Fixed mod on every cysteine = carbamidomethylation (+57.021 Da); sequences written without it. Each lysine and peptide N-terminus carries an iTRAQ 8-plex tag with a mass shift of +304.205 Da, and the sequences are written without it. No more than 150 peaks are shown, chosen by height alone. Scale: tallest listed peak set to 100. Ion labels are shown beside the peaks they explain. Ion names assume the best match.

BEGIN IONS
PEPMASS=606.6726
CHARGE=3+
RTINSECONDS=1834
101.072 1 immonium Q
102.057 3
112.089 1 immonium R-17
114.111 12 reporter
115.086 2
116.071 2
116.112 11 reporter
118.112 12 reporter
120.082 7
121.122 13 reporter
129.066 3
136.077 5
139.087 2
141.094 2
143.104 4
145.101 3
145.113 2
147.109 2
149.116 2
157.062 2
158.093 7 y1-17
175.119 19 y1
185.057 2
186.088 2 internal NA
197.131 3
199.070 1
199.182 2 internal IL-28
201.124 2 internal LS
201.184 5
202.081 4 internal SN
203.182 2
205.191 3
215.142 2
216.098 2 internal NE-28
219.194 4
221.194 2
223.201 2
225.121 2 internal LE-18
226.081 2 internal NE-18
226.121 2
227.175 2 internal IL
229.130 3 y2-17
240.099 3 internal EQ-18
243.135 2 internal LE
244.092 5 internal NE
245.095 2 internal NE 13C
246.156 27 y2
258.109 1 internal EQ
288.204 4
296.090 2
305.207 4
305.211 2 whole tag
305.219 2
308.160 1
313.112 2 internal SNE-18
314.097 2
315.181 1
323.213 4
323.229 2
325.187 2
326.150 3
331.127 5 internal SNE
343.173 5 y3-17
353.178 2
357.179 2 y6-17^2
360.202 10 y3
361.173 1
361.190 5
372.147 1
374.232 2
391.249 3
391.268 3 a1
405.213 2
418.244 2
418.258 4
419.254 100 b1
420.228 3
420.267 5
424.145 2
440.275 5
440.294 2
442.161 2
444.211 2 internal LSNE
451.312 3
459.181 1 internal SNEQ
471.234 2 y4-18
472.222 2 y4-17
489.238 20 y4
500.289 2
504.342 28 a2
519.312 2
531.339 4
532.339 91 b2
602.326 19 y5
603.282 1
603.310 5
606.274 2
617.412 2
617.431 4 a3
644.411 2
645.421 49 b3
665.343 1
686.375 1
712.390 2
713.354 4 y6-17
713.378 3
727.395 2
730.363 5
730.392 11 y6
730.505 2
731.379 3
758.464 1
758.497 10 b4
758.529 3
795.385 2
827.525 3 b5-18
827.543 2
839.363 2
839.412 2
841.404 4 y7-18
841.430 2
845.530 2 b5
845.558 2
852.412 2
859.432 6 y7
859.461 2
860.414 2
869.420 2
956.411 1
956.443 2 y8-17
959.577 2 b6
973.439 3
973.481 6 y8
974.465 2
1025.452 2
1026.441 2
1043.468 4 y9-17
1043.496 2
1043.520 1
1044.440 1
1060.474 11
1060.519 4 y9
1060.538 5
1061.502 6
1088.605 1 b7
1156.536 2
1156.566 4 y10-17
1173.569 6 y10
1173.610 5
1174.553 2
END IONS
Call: NILLSNEQLENAR (prob. 0.99)
Precursor mass error: +0.5 ppm | Explained intensity: 69% | Backbone bonds with an ion: 12 of 12 | Observed mass: 1816.996 Da | Order not fixed by the main ion series: none

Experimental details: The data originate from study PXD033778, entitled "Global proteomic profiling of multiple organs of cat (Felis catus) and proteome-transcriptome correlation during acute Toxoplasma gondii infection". In terms of species, the sample is from Felis catus. For digestion, trypsin was used. Analysis was carried out on TripleTOF 5600.